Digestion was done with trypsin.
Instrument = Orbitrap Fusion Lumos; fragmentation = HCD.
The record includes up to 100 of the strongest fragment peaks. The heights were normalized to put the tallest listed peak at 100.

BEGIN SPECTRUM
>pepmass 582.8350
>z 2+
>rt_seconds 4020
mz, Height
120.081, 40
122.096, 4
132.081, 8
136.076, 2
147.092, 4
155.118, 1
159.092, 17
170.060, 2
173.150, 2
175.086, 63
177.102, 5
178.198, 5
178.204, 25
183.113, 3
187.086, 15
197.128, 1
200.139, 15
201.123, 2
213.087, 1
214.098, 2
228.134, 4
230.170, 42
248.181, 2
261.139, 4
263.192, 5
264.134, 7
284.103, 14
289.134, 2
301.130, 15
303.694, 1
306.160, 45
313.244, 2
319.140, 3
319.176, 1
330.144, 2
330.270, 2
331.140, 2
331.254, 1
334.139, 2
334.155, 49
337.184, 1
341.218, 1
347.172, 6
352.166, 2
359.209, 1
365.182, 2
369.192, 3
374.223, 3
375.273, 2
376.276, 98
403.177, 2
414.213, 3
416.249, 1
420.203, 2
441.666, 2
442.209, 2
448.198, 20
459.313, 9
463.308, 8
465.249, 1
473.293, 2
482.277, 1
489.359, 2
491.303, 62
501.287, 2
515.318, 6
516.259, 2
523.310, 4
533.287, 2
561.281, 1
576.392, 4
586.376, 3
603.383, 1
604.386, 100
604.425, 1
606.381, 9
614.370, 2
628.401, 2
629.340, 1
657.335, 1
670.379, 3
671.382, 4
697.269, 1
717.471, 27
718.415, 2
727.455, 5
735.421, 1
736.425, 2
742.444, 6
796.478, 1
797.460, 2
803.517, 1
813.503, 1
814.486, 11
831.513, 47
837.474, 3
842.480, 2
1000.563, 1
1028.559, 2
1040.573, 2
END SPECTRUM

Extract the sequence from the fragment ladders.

With a charge of 2+, the precursor at m/z 582.8350 amounts to 1163.655 Da as a neutral molecule.

Reading from the C-terminal end, the y series starts at water plus a proton (19.018):
y1 376.276: +357.258 = K(+229.16)
y2 491.303: +115.027 = D
y3 604.386: +113.083 = L/I
y4 717.471: +113.085 = L/I
y5 831.513: +114.042 = N
From the last y ion up to MH+: 333.15 = possibly F + W

Take a proton (1.007) as the start and read the b series from the N-terminus:
b2 334.155: +333.148 = possibly F + W
b3 448.198: +114.043 = N
b4 561.281: +113.083 = L/I
Subtracting water and the last b ion from MH+: 585.37 = an unresolved gap

Sequence with mass gaps: (333.148 Da)NLLDK(tmt). I and L are not distinguished.

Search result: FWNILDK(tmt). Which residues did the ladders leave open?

Gap 333.148 -> FW (333.148)
The peptide's calculated mass is 1163.654 Da.

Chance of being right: 98%
Marked peaks: imm(F) = 120.081, imm(W) = 159.092, int(NI-CO) = 200.139, int(NI) = 228.134, whole tag = 230.170, int(WN) = 301.130, a(2)+ = 306.160, b(2)+ = 334.155, int(NIL) = 341.218, y(1)+ = 376.276, int(WNI) = 414.213, a(3)+ = 420.203, b(3)+ = 448.198, y(2)-H2O+ = 473.293, y(2)+ = 491.303, a(4)+ = 533.287, b(4)+ = 561.281, y(3)-H2O+ = 586.376, y(3)+ = 604.386, b(5)-NH3+ = 657.335, y(4)+ = 717.471, y(5)-H2O+ = 813.503, y(5)-NH3+ = 814.486, y(5)+ = 831.513, y(6)-NH3+ = 1000.563